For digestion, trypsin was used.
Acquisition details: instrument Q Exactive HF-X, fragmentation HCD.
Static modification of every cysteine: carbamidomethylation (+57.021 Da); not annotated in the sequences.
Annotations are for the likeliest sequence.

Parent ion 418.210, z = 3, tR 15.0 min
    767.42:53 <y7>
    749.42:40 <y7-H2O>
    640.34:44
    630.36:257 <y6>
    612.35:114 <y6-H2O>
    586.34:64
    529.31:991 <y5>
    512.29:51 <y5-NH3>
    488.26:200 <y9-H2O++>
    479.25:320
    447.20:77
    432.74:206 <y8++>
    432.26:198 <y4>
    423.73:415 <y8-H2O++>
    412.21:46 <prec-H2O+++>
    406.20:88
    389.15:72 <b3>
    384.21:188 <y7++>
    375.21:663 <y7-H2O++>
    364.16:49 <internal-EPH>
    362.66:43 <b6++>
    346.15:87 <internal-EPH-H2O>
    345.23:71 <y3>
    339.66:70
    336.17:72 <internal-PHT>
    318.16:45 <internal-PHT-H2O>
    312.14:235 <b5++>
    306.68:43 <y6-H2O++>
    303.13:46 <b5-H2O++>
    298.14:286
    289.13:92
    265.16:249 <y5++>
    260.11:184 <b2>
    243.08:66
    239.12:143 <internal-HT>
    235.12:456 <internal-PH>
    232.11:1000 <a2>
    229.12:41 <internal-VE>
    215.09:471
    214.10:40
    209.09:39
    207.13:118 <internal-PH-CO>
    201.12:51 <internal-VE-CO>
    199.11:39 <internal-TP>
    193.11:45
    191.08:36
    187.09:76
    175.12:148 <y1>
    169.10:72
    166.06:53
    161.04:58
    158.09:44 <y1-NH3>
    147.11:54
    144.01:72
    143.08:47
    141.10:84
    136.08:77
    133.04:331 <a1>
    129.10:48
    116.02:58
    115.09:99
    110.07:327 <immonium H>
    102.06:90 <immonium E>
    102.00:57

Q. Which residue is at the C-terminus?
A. Residue: arginine (R).

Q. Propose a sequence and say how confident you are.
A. CVEPHTPSGLR, 99%

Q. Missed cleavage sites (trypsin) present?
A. No missed sites.

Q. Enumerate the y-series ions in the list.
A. y1, y3, y4, y5, y6, y7 and y8.

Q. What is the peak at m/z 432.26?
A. What appears at m/z 432.26 is y4, namely the last 4 residues (SGLR), charge 1+.

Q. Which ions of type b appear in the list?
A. b2, b3, b5 and b6.